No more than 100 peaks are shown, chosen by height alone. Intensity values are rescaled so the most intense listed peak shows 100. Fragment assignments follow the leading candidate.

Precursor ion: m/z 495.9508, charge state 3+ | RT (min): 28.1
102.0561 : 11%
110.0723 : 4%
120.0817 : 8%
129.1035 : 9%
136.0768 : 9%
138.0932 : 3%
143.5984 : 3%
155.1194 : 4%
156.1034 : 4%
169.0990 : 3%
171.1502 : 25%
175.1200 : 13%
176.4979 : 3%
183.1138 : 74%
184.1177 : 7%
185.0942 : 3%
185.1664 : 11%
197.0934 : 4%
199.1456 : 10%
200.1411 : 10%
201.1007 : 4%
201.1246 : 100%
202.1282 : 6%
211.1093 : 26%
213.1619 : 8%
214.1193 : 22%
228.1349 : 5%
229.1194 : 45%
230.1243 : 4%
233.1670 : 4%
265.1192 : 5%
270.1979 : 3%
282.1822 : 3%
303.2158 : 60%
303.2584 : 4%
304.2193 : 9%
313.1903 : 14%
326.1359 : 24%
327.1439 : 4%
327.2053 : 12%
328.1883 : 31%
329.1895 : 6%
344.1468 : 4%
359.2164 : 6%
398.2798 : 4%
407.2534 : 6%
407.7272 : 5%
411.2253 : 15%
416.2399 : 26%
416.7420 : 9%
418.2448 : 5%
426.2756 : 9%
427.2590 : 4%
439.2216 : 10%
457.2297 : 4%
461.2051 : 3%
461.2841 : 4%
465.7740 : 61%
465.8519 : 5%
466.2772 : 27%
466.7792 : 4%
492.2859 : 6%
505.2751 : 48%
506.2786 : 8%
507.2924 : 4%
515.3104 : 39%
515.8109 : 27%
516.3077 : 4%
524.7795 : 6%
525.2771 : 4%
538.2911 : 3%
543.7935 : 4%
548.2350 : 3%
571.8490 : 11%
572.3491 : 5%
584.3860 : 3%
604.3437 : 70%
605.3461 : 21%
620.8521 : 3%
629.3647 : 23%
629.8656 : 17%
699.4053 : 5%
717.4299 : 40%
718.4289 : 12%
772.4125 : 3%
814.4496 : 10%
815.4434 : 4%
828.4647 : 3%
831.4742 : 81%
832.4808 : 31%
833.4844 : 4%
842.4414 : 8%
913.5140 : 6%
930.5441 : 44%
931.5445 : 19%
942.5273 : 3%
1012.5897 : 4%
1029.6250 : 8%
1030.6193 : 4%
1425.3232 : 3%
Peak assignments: a1 = 102.0561, y2-NH3^2 = 143.5984, VV-CO internal = 171.1502, y1 = 175.1200, LV-CO internal = 185.1664, VV internal = 199.1456, NL-CO internal = 200.1411, a2 = 201.1246, a2 isotope = 202.1282, b2-H2O = 211.1093, LV internal = 213.1619, VN internal = 214.1193, NL internal = 228.1349, b2 = 229.1194, b2 isotope = 230.1243, y2 = 303.2158, y2 isotope = 304.2193, VVN internal = 313.1903, b3-H2O = 326.1359, VNL internal = 327.2053, VDL internal = 328.1883, VDL internal isotope = 329.1895, b3 = 344.1468, y6^2 = 359.2164, y7-NH3^2 = 407.7272, y7^2 = 416.2399, y7^2 isotope = 416.7420, y3 = 418.2448, LVVN internal = 426.2756, VDLV internal = 427.2590, b4-H2O = 439.2216, b4 = 457.2297, y8^2 = 465.7740, y8^2 isotope = 466.2772, y8^2 2nd isotope = 466.7792, y4 = 505.2751, y4 isotope = 506.2786, y9^2 = 515.3104, y9^2 isotope = 515.8109, y9^2 2nd isotope = 516.3077, b5-H2O = 538.2911, y10^2 = 571.8490, y10^2 isotope = 572.3491, y5 = 604.3437, y5 isotope = 605.3461, y11-NH3^2 = 620.8521, y11^2 = 629.3647, y11^2 isotope = 629.8656, y6 = 717.4299, y6 isotope = 718.4289, y7-NH3 = 814.4496, y7 = 831.4742, y7 isotope = 832.4808, y7 2nd isotope = 833.4844, y8-NH3 = 913.5140, y8 = 930.5441, y8 isotope = 931.5445, y9-NH3 = 1012.5897
Sequence: EVDLVVNLVSDKR
Confidence: 99%
Other possibilities: nothing close
Modifications: none | Molecular formula: C64H112N18O22 | Error: +7.2 ppm | Intensity explained: 81% | Bonds covered: 11 of 12 | From protein: Carbamoyl phosphate synthase large chain (carB, A0A4P6HKI8) | Location: 1013-1025 | Neutral mass: 1484.831 Da

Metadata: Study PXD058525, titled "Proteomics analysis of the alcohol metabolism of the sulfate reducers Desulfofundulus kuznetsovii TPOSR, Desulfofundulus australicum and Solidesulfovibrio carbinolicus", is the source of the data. The sample: material: cells; genotype: wild type; treatment: electron donor: ethanol; dose: 20 mM; medium: sulfate basal medium with cobalt and vitamin B12; time: mid-exponential phase. Enzymatic digestion was performed using trypsin. Instrument: Orbitrap Exploris 480 (fragmentation by HCD).